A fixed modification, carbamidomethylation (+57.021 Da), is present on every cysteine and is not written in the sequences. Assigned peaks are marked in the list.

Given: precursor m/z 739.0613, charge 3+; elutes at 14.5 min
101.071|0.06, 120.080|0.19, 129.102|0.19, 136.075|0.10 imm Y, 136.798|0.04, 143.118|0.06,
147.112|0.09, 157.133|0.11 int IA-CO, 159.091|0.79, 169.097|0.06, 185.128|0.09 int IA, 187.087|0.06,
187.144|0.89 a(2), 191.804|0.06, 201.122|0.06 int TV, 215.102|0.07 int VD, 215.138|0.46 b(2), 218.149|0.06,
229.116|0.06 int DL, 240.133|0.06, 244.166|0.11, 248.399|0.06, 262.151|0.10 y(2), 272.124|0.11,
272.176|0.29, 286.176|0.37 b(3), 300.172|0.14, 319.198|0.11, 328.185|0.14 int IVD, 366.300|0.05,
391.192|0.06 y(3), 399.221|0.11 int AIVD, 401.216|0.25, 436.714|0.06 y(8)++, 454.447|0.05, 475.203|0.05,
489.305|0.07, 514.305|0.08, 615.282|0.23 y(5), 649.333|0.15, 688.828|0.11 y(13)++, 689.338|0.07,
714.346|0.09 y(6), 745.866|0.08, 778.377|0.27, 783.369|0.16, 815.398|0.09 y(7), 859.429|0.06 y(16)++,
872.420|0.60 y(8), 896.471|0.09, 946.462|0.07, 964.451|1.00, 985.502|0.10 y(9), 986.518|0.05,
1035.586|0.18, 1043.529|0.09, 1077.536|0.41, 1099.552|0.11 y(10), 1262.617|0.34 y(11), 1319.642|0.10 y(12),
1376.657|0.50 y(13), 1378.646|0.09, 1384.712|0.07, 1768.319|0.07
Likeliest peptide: TIAIVDLIGGYNIGTVSHESR
Posterior probability: 99%
Competing matches: none in contention
Modifications: none; Formula: C97H159N27O32; Bonds covered: 14 of 20; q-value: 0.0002; Observed mass: 2214.162 Da; Residues the ladder does not order: T1-I2, I4-V5, D6-I8, S17-H18, S20-R21

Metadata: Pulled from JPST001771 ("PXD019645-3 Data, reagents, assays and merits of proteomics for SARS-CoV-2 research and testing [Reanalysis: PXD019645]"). Conditions of this sample: material: cells. The protease used was trypsin. MS instrument: Orbitrap Fusion Lumos.